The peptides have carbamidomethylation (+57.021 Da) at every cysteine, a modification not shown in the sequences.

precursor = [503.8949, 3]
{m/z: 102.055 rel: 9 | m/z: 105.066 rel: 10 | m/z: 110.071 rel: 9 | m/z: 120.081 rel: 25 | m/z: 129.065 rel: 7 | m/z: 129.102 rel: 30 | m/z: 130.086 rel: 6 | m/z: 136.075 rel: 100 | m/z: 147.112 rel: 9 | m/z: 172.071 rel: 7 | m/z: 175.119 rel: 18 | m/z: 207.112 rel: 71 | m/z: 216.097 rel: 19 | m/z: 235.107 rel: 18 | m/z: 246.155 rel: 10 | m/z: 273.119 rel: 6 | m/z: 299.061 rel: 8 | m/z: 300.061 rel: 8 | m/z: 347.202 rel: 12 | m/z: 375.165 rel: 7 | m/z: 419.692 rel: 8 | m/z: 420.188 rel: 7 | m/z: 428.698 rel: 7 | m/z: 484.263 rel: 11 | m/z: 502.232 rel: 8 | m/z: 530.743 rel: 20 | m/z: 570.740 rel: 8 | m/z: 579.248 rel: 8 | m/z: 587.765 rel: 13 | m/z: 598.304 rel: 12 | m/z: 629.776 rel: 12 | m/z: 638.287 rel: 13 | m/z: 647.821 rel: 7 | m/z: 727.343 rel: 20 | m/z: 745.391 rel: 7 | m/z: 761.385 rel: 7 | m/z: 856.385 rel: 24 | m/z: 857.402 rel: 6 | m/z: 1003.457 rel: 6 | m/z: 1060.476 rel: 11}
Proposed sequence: AYTNGFEENHTAR 99%
Mods: none
Chemical formula: C64H92N20O23
Theoretical neutral mass: 1508.6644 Da
Explained intensity: 80%
Bonds covered: 11 of 12
Measured neutral mass: 1508.663 Da
Order taken from the database: A1-Y2
Peak assignments:
ion	m/z
y1	175.119
y2	246.155
y3	347.202
y4	484.263
y5	598.304
y6	727.343
y7	856.385
y7^2	428.698
y8	1003.457
y8^2	502.232
y9	1060.476
y9^2	530.743
y10^2	587.765
y11^2	638.287
b2	235.107
y7-H2O^2	419.692
y7-NH3^2	420.188
y10-NH3^2	579.248
y11-NH3^2	629.776
a2	207.112
internal-NG	172.071
internal-TN	216.097
internal-TNG	273.119
imm E	102.055
imm H	110.071
imm F	120.081
imm Y	136.075

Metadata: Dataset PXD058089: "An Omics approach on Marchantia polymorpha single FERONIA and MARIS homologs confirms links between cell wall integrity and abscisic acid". The biological material was derived from Marchantia polymorpha. Experimental condition: run type: fraction series; material: thallus with rhizoids; pooled conditions: Tak-1, Tak-2, Mpfer-1, Mpmri-1; extract: strong cation exchange fractionation; fraction: SCX fraction 8. Enzyme used for proteolysis: trypsin. MS2 spectra: HCD, acquired on Q Exactive Plus.